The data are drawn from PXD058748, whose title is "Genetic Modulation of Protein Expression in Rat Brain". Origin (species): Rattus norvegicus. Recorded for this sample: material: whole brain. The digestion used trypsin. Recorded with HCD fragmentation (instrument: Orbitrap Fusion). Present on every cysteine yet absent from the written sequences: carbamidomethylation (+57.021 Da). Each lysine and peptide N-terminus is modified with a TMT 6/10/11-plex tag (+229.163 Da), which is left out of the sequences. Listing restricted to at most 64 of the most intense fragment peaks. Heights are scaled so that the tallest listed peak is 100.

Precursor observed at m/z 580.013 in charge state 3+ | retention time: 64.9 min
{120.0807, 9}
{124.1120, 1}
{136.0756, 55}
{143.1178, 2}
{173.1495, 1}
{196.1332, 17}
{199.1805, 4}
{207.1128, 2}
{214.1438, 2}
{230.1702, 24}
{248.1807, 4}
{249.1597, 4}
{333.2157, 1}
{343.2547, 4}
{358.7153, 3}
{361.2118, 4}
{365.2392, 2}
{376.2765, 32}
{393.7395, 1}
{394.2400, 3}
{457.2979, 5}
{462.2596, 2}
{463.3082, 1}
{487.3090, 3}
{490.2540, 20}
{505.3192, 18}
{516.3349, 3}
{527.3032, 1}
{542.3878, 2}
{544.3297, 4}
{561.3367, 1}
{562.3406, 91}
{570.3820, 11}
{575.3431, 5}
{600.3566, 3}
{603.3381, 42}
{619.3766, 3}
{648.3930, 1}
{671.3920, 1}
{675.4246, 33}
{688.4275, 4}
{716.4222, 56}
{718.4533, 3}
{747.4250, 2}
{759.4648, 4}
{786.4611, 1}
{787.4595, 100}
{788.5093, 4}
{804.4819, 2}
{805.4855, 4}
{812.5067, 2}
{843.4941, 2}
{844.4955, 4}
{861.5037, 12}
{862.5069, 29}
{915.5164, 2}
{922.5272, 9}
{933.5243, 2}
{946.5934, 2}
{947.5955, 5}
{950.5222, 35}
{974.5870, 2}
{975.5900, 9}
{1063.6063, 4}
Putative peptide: MELLAYLLGEK (confident, 99%)
PTMs: only the fixed ones
Formula: C75[13C]8H138N14[15N]2O21S
Calculated mass: 1737.0152 Da
Cleavages seen: 10 of 10
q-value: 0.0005
From protein: Glutathione S-transferase kappa 1 (Gstk1, P24473)
Position in protein: 203-213
Organism: Rattus norvegicus
Observed mass: 1737.017 Da
Order taken from the database: none
Explained peaks:
{120.0807, 9} "n/a"
{124.1120, 1} "n/a"
{136.0756, 55} "imm. Y"
{143.1178, 2} "n/a"
{173.1495, 1} "n/a"
{196.1332, 17} "n/a"
{199.1805, 4} "n/a"
{207.1128, 2} "n/a"
{214.1438, 2} "n/a"
{230.1702, 24} "tag ion"
{248.1807, 4} "n/a"
{249.1597, 4} "n/a"
{333.2157, 1} "a1"
{343.2547, 4} "n/a"
{358.7153, 3} "n/a"
{361.2118, 4} "b1"
{365.2392, 2} "n/a"
{376.2765, 32} "y1"
{393.7395, 1} "n/a"
{394.2400, 3} "n/a"
{457.2979, 5} "n/a"
{462.2596, 2} "a2"
{463.3082, 1} "n/a"
{487.3090, 3} "y2-H2O"
{490.2540, 20} "b2"
{505.3192, 18} "y2"
{516.3349, 3} "n/a"
{527.3032, 1} "n/a"
{542.3878, 2} "n/a"
{544.3297, 4} "y3-H2O"
{561.3367, 1} "n/a"
{562.3406, 91} "y3"
{570.3820, 11} "n/a"
{575.3431, 5} "a3"
{600.3566, 3} "n/a"
{603.3381, 42} "b3"
{619.3766, 3} "n/a"
{648.3930, 1} "n/a"
{671.3920, 1} "n/a"
{675.4246, 33} "y4"
{688.4275, 4} "a4"
{716.4222, 56} "b4"
{718.4533, 3} "n/a"
{747.4250, 2} "n/a"
{759.4648, 4} "a5"
{786.4611, 1} "n/a"
{787.4595, 100} "b5"
{788.5093, 4} "y5"
{804.4819, 2} "n/a"
{805.4855, 4} "n/a"
{812.5067, 2} "n/a"
{843.4941, 2} "n/a"
{844.4955, 4} "n/a"
{861.5037, 12} "n/a"
{862.5069, 29} "n/a"
{915.5164, 2} "n/a"
{922.5272, 9} "a6"
{933.5243, 2} "n/a"
{946.5934, 2} "n/a"
{947.5955, 5} "n/a"
{950.5222, 35} "b6"
{974.5870, 2} "n/a"
{975.5900, 9} "n/a"
{1063.6063, 4} "b7"